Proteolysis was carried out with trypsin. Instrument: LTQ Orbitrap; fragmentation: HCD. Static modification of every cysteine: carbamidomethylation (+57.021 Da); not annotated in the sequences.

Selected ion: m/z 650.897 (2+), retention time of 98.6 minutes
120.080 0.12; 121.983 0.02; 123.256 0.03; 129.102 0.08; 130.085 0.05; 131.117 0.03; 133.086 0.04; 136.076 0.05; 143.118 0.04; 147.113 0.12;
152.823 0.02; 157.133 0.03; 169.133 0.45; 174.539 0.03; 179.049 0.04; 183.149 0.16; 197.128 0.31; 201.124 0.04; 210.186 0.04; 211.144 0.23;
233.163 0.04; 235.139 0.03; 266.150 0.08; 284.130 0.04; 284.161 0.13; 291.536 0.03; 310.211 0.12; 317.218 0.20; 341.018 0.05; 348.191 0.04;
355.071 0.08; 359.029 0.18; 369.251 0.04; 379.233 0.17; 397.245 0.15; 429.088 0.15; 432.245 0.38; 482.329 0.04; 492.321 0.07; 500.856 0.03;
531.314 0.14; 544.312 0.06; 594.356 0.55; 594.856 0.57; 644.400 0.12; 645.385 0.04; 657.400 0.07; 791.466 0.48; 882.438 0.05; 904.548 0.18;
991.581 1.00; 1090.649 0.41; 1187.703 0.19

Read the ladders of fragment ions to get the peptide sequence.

In neutral form, the 2+ precursor at m/z 650.897 has a mass of 1299.779 Da.

Starting from water plus a proton (19.018), the y series reads from the C-terminus:
y1 147.113: +128.095 = K
y3 317.218: +170.105 = maybe A + V, or G + L/I; order not shown
y4 432.245: +115.027 = maybe D
y5 531.314: +99.069 = V
y6 644.400: +113.086 = L/I
y7 791.466: +147.066 = F
y8 904.548: +113.082 = L/I
y9 991.581: +87.033 = S
y10 1090.649: +99.068 = V
y11 1187.703: +97.054 = P
Last y ion to whole peptide (MH+): 113.08 = L/I

Starting from a proton (1.007), the b series reads from the N-terminus:
b2 211.144: +210.137 = maybe L/I + P; order not shown
b3 310.211: +99.067 = V
b4 397.245: +87.034 = S
b6 657.400: +260.155 = maybe F + L/I; order not shown

These steps get as far as LPVSLFLV<115.027><170.105>K, leaving the gaps open. I and L are not distinguished.

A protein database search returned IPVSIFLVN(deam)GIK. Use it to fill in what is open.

N(deam) accounts for the 115.027 gap (calc. 115.027).
GI accounts for the 170.105 gap (calc. 170.106).
Peptide mass: 1299.780 Da (calculated).

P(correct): 99%
Assignments:
ion	m/z
y9+	991.581
y11++ 13C	594.856
y11++	594.356
y7+	791.466
PV-CO internal	169.133
y10+	1090.649
y4+	432.245
PV internal	197.128
b2+	211.144
y3+	317.218
y11+	1187.703
y8+	904.548
b4-H2O+	379.233
a2+	183.149
b4+	397.245
y5+	531.314
PVS internal	284.161
y1+	147.113
y6+	644.400
b3+	310.211
immonium F	120.080
PVS-H2O internal	266.150
y1-H2O+	129.102
b5-H2O+	492.321
b6+	657.400
PVSIF internal	544.312
y1-NH3+	130.085
a4+	369.251
SI internal	201.124
SIF internal	348.191